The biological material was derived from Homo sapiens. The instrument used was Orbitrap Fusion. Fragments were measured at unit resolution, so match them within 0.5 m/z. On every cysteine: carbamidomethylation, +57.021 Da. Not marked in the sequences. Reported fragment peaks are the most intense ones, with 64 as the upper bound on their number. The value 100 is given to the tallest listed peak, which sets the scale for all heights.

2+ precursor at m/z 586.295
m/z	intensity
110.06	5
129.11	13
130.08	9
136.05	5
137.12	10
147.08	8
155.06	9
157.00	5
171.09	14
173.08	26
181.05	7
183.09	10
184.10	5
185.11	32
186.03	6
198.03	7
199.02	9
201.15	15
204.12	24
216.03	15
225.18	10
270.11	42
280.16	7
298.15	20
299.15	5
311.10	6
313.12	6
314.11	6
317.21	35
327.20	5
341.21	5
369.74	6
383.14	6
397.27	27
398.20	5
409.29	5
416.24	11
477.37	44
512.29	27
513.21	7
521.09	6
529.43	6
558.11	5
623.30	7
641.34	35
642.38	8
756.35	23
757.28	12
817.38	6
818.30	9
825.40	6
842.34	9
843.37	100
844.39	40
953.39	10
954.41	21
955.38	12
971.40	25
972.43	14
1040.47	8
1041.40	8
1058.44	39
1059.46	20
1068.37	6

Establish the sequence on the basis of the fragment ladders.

Precursor m/z 586.295, charge 2+, neutral mass 1170.575 Da.

Stepping through the y ions from the C-terminus, beginning from water plus a proton (19.018):
y(n) 185.11: +166.09 = residues not identified by this step
y(n) 298.15: +113.04 = L/I
y(n) 397.27: +99.12 = V
y(n) 512.29: +115.02 = D
y(n) 641.34: +129.05 = E
y(n) 756.35: +115.01 = D
y(n) 843.37: +87.02 = S
y(n) 971.40: +128.03 = K/Q
y(n) 1058.44: +87.04 = S
Going from the last y ion to the whole peptide (MH+): 113.14 = L/I

b series, read from the N-terminus, starting from a proton (1.007):
b2 201.15: +200.14 = tentatively A + E, or L/I + S, or T + V, order unknown
b4 416.24: +215.09 = tentatively K/Q + S, or N + T, order unknown

These steps get as far as LS(K/Q)SDEDVL(166.09 Da), leaving the gaps open. L = Leu or Ile.

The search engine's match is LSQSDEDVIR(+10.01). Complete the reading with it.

166.09 = R(+10.01) (calculated 166.109)
Calculated mass 1170.576 Da; observed 1170.575 Da.

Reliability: confident, 99%
Matched peaks:
173.08	a2
183.09	b2-H2O
185.11	y1
201.15	b2
280.16	y2-H2O
298.15	y2
311.10	b3-H2O
397.27	y3
416.24	b4
477.37	y8-H2O++
512.29	y4
623.30	y5-H2O
641.34	y5
756.35	y6
825.40	y7-H2O
843.37	y7
844.39	y7 isotope
953.39	y8-H2O
954.41	y8-NH3
955.38	y8-NH3 isotope
971.40	y8
972.43	y8 isotope
1040.47	y9-H2O
1041.40	y9-NH3
1058.44	y9
1059.46	y9 isotope